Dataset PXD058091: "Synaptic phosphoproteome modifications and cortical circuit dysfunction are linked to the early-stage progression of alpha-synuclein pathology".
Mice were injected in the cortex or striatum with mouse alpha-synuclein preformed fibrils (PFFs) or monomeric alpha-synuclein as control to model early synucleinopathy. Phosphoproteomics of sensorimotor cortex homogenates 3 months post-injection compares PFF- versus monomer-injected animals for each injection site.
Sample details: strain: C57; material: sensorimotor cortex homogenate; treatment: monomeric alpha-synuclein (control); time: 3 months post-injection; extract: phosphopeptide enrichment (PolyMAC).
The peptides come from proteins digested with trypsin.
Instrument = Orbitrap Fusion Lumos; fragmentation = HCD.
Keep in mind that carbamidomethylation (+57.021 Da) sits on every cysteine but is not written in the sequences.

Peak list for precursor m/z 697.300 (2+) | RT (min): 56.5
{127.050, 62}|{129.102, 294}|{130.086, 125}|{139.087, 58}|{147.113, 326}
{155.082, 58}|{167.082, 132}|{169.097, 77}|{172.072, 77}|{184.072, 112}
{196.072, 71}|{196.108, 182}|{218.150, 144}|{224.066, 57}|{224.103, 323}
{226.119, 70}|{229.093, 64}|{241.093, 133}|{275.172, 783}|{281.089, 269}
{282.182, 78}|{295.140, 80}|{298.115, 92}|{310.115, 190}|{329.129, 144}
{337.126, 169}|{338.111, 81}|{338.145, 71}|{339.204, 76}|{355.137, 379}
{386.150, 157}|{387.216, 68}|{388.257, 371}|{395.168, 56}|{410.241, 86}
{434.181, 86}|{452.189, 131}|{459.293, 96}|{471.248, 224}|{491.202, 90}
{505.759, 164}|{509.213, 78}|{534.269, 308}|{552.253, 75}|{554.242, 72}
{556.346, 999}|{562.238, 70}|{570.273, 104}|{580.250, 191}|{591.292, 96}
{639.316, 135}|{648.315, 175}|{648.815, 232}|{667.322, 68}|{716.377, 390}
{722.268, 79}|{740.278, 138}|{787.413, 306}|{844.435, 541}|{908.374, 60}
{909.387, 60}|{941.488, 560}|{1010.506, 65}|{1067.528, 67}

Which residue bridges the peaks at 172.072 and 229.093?
The gap amounts to 57.021; the matching residue is glycine (G) at residue mass 57.021.

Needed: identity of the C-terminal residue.
Residue: lysine (K).

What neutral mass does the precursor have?
Neutral mass: 1392.585 Da; formula: (m/z − 1.00728) × 2.

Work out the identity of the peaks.
y(1) at 147.113, y(2) at 218.150, y(3) at 275.172, y(4) at 388.257, y(5) at 459.293, y(6) at 556.346, y(7) at 716.377, y(8) at 787.413, y(9) at 844.435, y(10) at 941.488, y(10)++ at 471.248, b(3) at 172.072, b(4) at 229.093, y(1)-H2O at 129.102, y(1)-NH3 at 130.086, y(11)-H3PO4 at 1010.506, y(11)-H3PO4++ at 505.759, y(12)-H3PO4 at 1067.528, y(12)-H3PO4++ at 534.269, y(14)-H3PO4++ at 591.292, b(6)-H3PO4 at 355.137, b(7)-H3PO4 at 452.189, b(8)-H3PO4 at 509.213, b(9)-H3PO4 at 580.250, b(10)-H3PO4 at 740.278, b(12)-H3PO4 at 908.374, p-H3PO4++ at 648.315, int PG at 155.082, int PA at 169.097, int PGA at 226.119, int PAL at 282.182, int ACP at 329.129, int PALG at 339.204, int PGAC at 386.150, int PALGA at 410.241, int PGACPA at 554.242, p-H3PO4++ 13C at 648.815

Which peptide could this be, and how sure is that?
GGGGGS(ph)PGACPALGAK
Estimated probability: 99%